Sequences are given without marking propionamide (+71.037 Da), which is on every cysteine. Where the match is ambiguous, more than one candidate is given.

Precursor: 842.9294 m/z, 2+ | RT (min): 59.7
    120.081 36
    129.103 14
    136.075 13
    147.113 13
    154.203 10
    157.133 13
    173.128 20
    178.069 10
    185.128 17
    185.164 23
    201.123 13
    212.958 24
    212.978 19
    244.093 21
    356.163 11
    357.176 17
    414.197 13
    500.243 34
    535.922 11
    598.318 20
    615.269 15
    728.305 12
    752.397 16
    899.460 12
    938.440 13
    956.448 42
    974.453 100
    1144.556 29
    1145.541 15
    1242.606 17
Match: ALDQLGIPVYN[Deamidated]HTDK (confidence 98%)
Modified residues: deamidation on N11
Calculated monoisotopic mass: 1683.8468 Da
Precursor mass error: -1.5 ppm
Intensity explained: 58%
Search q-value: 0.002
Residues whose order the peaks leave open: A1-L2, D3-L5, P8-Y10, H12-D14
Fragment ions: 129.10 = y1-H2O; 136.08 = imm(Y); 147.11 = y1; 157.13 = a2; 185.13 = b2; 244.09 = DQ internal; 357.18 = LDQ internal; 414.20 = DQLG internal; 500.24 = y4; 598.32 = b6; 615.27 = y5; 956.45 = y8-H2O; 974.45 = y8; 1144.56 = y10

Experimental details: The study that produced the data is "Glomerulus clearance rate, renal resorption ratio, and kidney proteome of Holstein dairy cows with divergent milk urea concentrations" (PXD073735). Species of origin: Bos taurus. Experimental condition: strain: German Holstein; material: kidney cortex and medulla; medium: total mixed ration, 15% crude protein. The peptides result from digestion with trypsin. The instrument was Q Exactive HF.